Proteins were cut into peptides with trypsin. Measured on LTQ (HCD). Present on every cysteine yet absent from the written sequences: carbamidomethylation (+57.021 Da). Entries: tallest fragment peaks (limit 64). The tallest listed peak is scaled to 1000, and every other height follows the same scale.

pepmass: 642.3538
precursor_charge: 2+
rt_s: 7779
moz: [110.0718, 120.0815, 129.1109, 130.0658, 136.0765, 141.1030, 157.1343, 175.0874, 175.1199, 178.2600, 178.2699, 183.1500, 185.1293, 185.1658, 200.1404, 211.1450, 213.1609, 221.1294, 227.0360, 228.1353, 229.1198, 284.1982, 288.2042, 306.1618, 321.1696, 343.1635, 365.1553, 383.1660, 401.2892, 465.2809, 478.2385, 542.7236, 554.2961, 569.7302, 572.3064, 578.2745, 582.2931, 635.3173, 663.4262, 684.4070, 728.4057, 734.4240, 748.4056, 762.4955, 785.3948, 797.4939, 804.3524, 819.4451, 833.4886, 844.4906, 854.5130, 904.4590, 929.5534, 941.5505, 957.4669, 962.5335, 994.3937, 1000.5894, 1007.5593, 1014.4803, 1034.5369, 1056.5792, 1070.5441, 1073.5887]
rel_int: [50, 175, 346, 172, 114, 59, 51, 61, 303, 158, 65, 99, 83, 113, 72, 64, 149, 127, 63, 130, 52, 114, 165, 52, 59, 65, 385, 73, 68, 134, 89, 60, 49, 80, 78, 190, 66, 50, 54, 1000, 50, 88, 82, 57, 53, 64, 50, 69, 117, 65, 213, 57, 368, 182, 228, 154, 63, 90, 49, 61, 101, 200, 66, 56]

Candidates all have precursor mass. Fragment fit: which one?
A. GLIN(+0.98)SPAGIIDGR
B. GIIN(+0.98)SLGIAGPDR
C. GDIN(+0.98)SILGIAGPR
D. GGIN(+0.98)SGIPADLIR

D = GGIN(+0.98)SGIPADLIR. Per candidate, the matched b and y ions number 2 for A, 2 for B, 1 for C and 10 for D.

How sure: secure
Fragment matches: 175.1199 (y1), 288.2042 (y2), 401.2892 (y3), 684.4070 (y6), 797.4939 (y7), 854.5130 (y8), 941.5505 (y9), 1056.5792 (y10), 228.1353 (b3), 343.1635 (b4), 582.2931 (b7-H2O), 200.1404 (a3)